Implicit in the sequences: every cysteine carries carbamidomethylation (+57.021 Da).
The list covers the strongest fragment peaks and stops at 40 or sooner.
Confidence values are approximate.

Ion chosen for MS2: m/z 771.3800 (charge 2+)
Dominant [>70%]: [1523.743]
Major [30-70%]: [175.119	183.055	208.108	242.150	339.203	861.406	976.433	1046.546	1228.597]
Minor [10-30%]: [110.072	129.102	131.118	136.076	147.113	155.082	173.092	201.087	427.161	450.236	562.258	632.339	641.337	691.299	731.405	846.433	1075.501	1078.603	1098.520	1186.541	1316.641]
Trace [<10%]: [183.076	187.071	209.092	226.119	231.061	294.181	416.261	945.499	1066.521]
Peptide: QPLQVN(+0.98)GIEGGGTDR - confident
Modified residues: deamidation on N6 | Mass error: -1.8 ppm | Order taken from the database: Q1-P2, G7-I8, G10-D14
What each peak is:
- 175.12: y1
- 208.11: b2-H2O
- 209.09: b2-NH3
- 226.12: b2
- 339.20: b3
- 450.24: b4-NH3
- 562.26: y6
- 691.30: y7
- 861.41: y9
- 976.43: y10
- 1075.50: y11
- 1186.54: y12-NH3
- 1316.64: y13

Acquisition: Organisms in this study: Spodoptera frugiperda and Trichoplusia ni. Sample details: strain: Sf21; material: cells; extract: tryptic peptides, high pH reversed-phase prefractionated; method: MaxQuant Andromeda peak list, HCD FTMS. Enzymatic digestion was performed using trypsin. Note that fragments of known charge are reported as if singly charged.